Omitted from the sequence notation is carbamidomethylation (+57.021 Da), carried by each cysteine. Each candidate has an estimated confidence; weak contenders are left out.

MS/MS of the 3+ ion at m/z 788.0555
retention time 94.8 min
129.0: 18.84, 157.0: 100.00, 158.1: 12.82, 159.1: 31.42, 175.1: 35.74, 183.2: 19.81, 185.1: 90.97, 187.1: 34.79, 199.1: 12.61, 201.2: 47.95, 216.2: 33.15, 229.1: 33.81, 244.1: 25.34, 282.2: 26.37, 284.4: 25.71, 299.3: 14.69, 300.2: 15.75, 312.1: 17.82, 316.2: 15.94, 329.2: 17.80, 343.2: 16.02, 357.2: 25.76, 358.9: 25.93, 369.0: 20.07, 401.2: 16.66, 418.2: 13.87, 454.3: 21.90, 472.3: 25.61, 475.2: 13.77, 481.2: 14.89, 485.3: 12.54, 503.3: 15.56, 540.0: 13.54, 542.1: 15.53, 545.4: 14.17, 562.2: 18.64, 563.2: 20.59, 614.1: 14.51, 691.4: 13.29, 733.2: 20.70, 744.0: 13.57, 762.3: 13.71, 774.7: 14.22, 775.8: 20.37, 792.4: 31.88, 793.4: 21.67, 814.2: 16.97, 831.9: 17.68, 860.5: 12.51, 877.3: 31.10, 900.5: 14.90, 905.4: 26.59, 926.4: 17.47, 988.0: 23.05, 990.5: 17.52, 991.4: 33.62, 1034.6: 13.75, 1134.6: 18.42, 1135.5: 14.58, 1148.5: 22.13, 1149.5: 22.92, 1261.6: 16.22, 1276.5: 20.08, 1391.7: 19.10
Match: ALVSQSDISAEINEITESYHR
Chance of being right: 99%
Alternatives: none in contention
Molecular formula: C100H160N28O38; Explained intensity: 31%; Bonds covered: 12 of 20; Organism: Mycolicibacterium smegmatis; Neutral mass: 2361.145 Da
Annotation: 157.0 a2 or y1-H2O, 175.1 y1, 185.1 b2, 312.1 y2, 343.2 a4, 475.2 y3, 481.2 b5-H2O, 562.2 y4, 691.4 y5, 774.7 y13++, 792.4 y6, 905.4 y7, 1034.6 y8, 1148.5 y9, 1261.6 y10

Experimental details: Organism of origin: Mycolicibacterium smegmatis. Sample conditions: material: whole cells; medium: Middlebrook 7H9; time: mid-exponential phase (OD600 0.8); genotype: nagA deletion mutant. The protein sample was treated with trypsin for digestion. Acquisition instrument: Orbitrap Fusion. Fragment tolerance: 0.5 m/z.